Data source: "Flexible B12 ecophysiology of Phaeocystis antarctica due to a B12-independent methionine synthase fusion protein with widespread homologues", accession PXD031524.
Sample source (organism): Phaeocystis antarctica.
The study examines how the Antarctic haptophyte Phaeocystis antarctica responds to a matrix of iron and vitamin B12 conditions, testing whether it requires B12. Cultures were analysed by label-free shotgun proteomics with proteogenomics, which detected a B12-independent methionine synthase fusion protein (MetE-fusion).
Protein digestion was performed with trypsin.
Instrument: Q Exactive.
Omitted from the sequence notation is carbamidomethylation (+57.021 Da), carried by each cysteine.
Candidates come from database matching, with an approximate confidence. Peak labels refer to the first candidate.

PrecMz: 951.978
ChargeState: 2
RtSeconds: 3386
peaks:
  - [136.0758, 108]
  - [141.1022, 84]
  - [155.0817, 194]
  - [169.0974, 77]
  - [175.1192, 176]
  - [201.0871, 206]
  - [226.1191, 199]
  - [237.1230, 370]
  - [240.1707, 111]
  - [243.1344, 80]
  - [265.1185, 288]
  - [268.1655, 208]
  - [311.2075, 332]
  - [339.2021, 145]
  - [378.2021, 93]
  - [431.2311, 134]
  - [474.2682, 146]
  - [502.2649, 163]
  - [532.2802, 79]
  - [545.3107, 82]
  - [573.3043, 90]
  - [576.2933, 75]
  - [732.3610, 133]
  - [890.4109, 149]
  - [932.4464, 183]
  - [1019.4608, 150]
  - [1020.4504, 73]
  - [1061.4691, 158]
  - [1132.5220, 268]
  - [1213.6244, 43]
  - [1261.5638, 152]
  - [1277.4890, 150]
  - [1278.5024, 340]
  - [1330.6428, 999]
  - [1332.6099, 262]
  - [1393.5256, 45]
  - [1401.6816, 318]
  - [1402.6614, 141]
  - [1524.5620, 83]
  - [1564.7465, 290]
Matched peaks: 175.1192 y1; 576.2933 y4; 890.4109 y7; 1019.4608 y8; 1330.6428 y11; 1401.6816 y12; 1564.7465 y13; 169.0974 b2; 226.1191 b3; 339.2021 b4; 502.2649 b5; 573.3043 b6; 141.1022 a2; 311.2075 a4; 474.2682 a5; 545.3107 a6; 155.0817 internal PG; 243.1344 internal IE; 268.1655 internal PGI; 431.2311 internal PGIY; 136.0758 imm. Y
Sequences that fit:
* APGIYAPTIEGQEQCIR [99%]
Theoretical neutral mass: 1901.9305 Da
Matched intensity: 57%
Protein match: Ketosynthase family 3 (KS3) domain-containing protein (PANT1444_LOCUS21602, A0A7S0I5Z8)